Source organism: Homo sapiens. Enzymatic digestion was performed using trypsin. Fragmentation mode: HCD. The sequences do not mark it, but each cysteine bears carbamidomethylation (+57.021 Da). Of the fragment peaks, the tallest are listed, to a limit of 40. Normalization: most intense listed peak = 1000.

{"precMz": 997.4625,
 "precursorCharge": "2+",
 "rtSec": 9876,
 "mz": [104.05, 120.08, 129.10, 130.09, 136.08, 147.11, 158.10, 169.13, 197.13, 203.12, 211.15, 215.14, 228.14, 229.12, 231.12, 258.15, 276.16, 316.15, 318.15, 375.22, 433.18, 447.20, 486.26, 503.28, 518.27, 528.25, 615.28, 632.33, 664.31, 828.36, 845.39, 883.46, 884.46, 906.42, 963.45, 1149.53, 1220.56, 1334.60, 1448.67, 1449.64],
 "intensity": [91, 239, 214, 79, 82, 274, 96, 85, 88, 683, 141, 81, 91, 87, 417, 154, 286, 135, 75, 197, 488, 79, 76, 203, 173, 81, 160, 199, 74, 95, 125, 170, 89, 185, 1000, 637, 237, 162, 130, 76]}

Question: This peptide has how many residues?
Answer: 17 amino acid residues.

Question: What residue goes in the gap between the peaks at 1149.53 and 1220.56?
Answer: A residue mass of 71.04, that of alanine (A), matches the observed gap of 71.03.

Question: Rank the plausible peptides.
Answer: MVSDINNAWGCLEQ[Deamidated]VEK
Confidence: near certain, 99%

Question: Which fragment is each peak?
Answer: M immonium = 104.05 | y1-H2O = 129.10 | y1-NH3 = 130.09 | y1 = 147.11 | a2 = 203.12 | int. IN = 228.14 | int. DI = 229.12 | b2 = 231.12 | y2-H2O = 258.15 | y2 = 276.16 | int. SDI = 316.15 | b3 = 318.15 | y3 = 375.22 | b4 = 433.18 | y4-H2O = 486.26 | b5-H2O = 528.25 | b8-NH3 = 828.36 | b8 = 845.39 | y7 = 906.42 | y8 = 963.45 | y9 = 1149.53 | y10 = 1220.56 | y11 = 1334.60 | y12 = 1448.67

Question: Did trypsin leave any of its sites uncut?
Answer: No, none.

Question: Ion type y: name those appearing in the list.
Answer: y1, y2, y3, y7, y8, y9, y10, y11 and y12.

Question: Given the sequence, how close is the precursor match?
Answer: Calculated m/z 997.4533 implies an error of +9.2 ppm.

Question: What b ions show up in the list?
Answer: b2, b3, b4 and b8.